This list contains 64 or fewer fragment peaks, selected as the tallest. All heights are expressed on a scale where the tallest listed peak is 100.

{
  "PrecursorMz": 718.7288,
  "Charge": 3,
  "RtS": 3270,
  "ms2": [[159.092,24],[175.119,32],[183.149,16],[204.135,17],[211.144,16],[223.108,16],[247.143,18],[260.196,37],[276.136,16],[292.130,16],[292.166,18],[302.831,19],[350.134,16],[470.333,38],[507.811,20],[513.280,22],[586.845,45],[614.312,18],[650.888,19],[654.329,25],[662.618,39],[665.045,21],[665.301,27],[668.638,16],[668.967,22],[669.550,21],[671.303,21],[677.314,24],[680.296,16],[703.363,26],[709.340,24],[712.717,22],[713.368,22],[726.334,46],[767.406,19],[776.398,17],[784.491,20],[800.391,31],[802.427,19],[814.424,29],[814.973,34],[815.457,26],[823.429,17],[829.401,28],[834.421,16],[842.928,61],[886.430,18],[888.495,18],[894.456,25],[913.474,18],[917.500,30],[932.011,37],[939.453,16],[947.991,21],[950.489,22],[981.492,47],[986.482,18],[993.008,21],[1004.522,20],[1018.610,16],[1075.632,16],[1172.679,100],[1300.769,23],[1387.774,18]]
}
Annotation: y2 = 260.196, y4 = 470.333, y7 = 784.491, y9 = 1018.610, y10 = 1075.632, y11 = 1172.679, y11 2+ = 586.845, y13 = 1387.774, y16 2+ = 814.973, y17 2+ = 888.495, y18 2+ = 932.011, b2 = 292.166, b6 = 654.329, b7 = 767.406, b16 2+ = 842.928, b18 2+ = 947.991, b19 2+ = 1004.522, b16-NH3 2+ = 834.421, p-H2O 3+ = 712.717, int FGA = 276.136, int SFG = 292.130
Sequence: KYSFGALSQPGPHSVQPLLK - firm
Modified residues: none | Theoretical neutral mass: 2153.1633 Da | Intensity explained: 38% | Cleavages seen: 12 of 19 | Source protein: Transcription initiation factor TFIID subunit 1 (Taf1, Q80UV9) | Residues: 643-662

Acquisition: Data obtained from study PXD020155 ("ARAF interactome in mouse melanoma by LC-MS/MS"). Organism: Mus musculus. Enzyme used for proteolysis: trypsin. Mass spectrometer: Q Exactive HF-X. Fragmentation method: HCD.